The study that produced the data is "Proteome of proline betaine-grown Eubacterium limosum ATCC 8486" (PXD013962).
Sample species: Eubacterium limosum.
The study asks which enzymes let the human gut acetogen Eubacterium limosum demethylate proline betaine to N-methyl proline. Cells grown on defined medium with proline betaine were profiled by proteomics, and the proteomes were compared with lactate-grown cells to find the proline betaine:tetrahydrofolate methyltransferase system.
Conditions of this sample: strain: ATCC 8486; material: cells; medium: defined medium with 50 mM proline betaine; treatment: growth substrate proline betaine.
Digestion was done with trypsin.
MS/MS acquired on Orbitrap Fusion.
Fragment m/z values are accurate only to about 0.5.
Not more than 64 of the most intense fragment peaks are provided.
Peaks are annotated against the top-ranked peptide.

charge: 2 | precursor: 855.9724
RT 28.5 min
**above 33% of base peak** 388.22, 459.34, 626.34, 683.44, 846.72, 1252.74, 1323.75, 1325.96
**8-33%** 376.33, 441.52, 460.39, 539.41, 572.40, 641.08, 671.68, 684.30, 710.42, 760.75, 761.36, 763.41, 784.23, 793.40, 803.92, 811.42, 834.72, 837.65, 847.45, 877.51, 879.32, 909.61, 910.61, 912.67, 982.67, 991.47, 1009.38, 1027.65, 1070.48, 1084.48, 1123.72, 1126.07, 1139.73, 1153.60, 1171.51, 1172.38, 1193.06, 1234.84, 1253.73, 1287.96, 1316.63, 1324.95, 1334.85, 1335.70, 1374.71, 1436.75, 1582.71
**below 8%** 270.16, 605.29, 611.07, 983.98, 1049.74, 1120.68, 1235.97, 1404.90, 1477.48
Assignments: y4 (388.22) | y5 +A (459.34) | y6 +I (572.40) | y7 +V (671.68) | y9 +QL (912.67) | y13 (1325.96) | y15++ +TV (763.41) | b11 (1139.73) | b12 +I (1252.74) | b13 +A (1323.75) | b3-NH3 (270.16) | b7-NH3 (683.44) | b9-H2O (909.61) | b9-NH3 (910.61) | b12-H2O (1234.84) | precursor-H2O++ (846.72) | y5 iso1 (460.39) | b7-NH3 iso1 (684.30) | b12-H2O iso1 (1235.97) | b12 iso1 (1253.73)
Candidate: GQTVAENVQLVIAPGSK
How sure: 0.99
Mods: none
Molecular formula: C74H127N21O25
Mass error: -0.6 ppm
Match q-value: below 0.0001
Residues the ladder does not order: G1-Q2, T3-V4, A5-V8, Q9-L10, P14-K17